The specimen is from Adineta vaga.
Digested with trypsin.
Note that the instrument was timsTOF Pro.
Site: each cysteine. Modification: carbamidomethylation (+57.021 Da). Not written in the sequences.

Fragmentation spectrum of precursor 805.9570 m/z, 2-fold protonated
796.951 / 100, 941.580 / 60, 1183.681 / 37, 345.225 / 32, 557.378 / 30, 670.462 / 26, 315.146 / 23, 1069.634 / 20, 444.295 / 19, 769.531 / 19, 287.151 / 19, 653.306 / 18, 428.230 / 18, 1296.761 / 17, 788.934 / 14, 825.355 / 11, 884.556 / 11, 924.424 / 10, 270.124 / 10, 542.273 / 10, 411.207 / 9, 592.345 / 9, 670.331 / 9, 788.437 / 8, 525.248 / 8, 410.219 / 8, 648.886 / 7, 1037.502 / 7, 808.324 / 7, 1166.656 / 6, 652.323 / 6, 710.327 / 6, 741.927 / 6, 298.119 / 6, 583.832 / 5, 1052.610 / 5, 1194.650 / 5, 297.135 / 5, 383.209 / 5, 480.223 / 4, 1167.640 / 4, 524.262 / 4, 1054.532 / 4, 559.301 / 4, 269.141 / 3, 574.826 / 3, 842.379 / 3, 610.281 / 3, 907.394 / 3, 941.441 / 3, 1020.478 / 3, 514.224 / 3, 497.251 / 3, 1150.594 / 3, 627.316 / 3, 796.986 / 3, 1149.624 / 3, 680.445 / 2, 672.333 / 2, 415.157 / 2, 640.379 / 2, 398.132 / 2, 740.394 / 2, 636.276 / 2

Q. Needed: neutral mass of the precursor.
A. From (m/z − 1.00728) × 2 we get 1609.899 Da.

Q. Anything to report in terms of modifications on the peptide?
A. None.

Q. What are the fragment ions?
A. [(287.151, "a2"), (297.135, "b2-H2O"), (298.119, "b2-NH3"), (315.146, "b2"), (345.225, "y3"), (410.219, "b3-H2O"), (411.207, "b3-NH3"), (415.157, "internal-NQGD"), (428.230, "b3"), (444.295, "y4"), (524.262, "b4-H2O"), (525.248, "b4-NH3"), (542.273, "b4"), (557.378, "y5"), (583.832, "y11-NH3²⁺"), (592.345, "y11²⁺"), (640.379, "y12-NH3²⁺"), (648.886, "y12²⁺"), (652.323, "b5-H2O"), (653.306, "b5-NH3"), (670.331, "b5"), (670.462, "y6"), (710.327, "b6-NH3"), (741.927, "y13²⁺"), (769.531, "y7"), (796.951, "prec-H2O²⁺"), (825.355, "b7-NH3"), (842.379, "b7"), (884.556, "y8"), (924.424, "b8-NH3"), (941.441, "b8"), (941.580, "y9"), (1037.502, "b9-NH3"), (1052.610, "y10-NH3"), (1054.532, "b9"), (1069.634, "y10"), (1150.594, "b10-NH3"), (1166.656, "y11-NH3"), (1183.681, "y11"), (1296.761, "y12")]

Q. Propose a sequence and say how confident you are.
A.
1. QWINQGDVILVGLR (confidence 99%)

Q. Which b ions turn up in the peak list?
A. b2, b3, b4, b5, b7, b8 and b9.

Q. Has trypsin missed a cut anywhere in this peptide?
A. None.

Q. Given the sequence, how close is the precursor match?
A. Calc. m/z 805.9543, error +3.4 ppm.